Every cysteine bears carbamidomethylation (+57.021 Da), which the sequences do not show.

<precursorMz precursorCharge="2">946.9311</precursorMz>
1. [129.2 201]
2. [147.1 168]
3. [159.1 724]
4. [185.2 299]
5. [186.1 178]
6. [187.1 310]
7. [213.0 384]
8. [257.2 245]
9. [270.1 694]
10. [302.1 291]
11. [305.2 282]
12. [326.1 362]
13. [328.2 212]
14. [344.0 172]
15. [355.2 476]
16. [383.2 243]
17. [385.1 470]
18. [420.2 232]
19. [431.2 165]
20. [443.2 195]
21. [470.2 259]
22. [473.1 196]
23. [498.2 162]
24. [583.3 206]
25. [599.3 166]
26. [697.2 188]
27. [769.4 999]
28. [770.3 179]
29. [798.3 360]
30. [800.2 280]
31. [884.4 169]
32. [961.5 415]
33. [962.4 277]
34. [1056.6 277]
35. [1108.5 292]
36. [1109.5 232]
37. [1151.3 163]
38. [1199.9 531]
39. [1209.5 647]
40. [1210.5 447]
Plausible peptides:
1) SVDPDGITFYTNYDSAK - 99%
Explained intensity: 40%
Source protein: Pyridoxine/pyridoxamine 5'-phosphate oxidase (pdxH, A0R420)
Residues: 88-104
Organism: Mycolicibacterium smegmatis
Measured neutral mass: 1891.848 Da
Order taken from the database: S1-V2, P4-I7, S15-A16
Identified fragments: a2 at 159.1 | y10 at 1209.5 | y10 M+1 at 1210.5 | y8 at 961.5 | y7 at 798.3 | b2 at 187.1 | y9 at 1108.5 | b3 at 302.1 | y3 at 305.2 | y8 M+1 at 962.4 | y9 M+1 at 1109.5 | y4 at 420.2 | y5 at 583.3 | y6 at 697.2 | y1 at 147.1

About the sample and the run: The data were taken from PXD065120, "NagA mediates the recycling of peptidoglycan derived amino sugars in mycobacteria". Species of origin: Mycolicibacterium smegmatis. Cells grown in 7H9 to OD600 0.8, lysed by lysozyme, bead-beating and sonication; proteins run briefly on SDS-PAGE, in-gel trypsin digestion; nanoLC on Orbitrap Fusion, HCD, label-free. Experimental condition: material: whole cells; medium: Middlebrook 7H9; time: mid-exponential phase (OD600 0.8); genotype: nagA deletion mutant. Protease: trypsin. Spectra from Orbitrap Fusion. MS2 resolution: low (0.5 m/z tolerance).